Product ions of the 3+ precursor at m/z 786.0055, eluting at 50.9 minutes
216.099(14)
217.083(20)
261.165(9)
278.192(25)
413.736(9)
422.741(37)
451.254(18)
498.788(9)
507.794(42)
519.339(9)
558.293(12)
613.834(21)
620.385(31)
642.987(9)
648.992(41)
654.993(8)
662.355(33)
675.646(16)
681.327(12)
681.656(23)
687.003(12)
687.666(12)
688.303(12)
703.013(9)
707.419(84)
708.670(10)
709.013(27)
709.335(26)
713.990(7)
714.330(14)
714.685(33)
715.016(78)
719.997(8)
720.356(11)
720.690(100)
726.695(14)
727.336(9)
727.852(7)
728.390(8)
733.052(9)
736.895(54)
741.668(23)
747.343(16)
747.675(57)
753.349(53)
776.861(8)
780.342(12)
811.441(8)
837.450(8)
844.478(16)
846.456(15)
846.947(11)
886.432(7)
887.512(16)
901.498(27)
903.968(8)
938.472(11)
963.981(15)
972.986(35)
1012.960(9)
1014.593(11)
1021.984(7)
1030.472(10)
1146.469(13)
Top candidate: TNS(ph)SDSER(+6)S(ph)PDLGHSTQIPR(+6)
How sure: tentative, 40%
Not ruled out: TNS(ph)S(ph)DSER(+6)SPDLGHSTQIPR(+6) [speculative, 35%]; TNS(ph)SDS(ph)ER(+6)SPDLGHSTQIPR(+6) [speculative, 10%]; TNSS(ph)DSER(+6)S(ph)PDLGHSTQIPR(+6) [speculative, 5%]
Source protein: Phosphofurin acidic cluster sorting protein 1 (PACS1, Q6VY07)
Position in protein: 526-545
Taxon: Homo sapiens
Observed mass: 2354.995 Da
Annotation under the best match:
216.099(14) = b2
217.083(20) = n/a
261.165(9) = y2-NH3
278.192(25) = y2
413.736(9) = y7-H2O++
422.741(37) = y7++
451.254(18) = y8++
498.788(9) = y9-H2O++
507.794(42) = y9++
519.339(9) = y4
558.293(12) = n/a
613.834(21) = y11++
620.385(31) = y5
642.987(9) = n/a
648.992(41) = n/a
654.993(8) = n/a
662.355(33) = n/a
675.646(16) = n/a
681.327(12) = n/a
681.656(23) = n/a
687.003(12) = n/a
687.666(12) = n/a
688.303(12) = n/a
703.013(9) = n/a
707.419(84) = y6
708.670(10) = n/a
709.013(27) = n/a
709.335(26) = n/a
713.990(7) = n/a
714.330(14) = n/a
714.685(33) = n/a
715.016(78) = n/a
719.997(8) = n/a
720.356(11) = n/a
720.690(100) = n/a
726.695(14) = n/a
727.336(9) = n/a
727.852(7) = n/a
728.390(8) = n/a
733.052(9) = n/a
736.895(54) = n/a
741.668(23) = n/a
747.343(16) = n/a
747.675(57) = n/a
753.349(53) = prec-H3PO4+++
776.861(8) = n/a
780.342(12) = prec-NH3+++
811.441(8) = n/a
837.450(8) = y15-H3PO4++
844.478(16) = y7
846.456(15) = n/a
846.947(11) = n/a
886.432(7) = y15++
887.512(16) = n/a
901.498(27) = y8
903.968(8) = n/a
938.472(11) = y17-H3PO4++
963.981(15) = n/a
972.986(35) = n/a
1012.960(9) = n/a
1014.593(11) = y9
1021.984(7) = y18-H3PO4++
1030.472(10) = n/a
1146.469(13) = n/a

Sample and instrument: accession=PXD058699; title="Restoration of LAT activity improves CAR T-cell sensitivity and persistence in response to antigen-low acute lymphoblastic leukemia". Sample: Homo sapiens. Digestion protease: trypsin. Instrument = Q Exactive HF-X; fragmentation = HCD.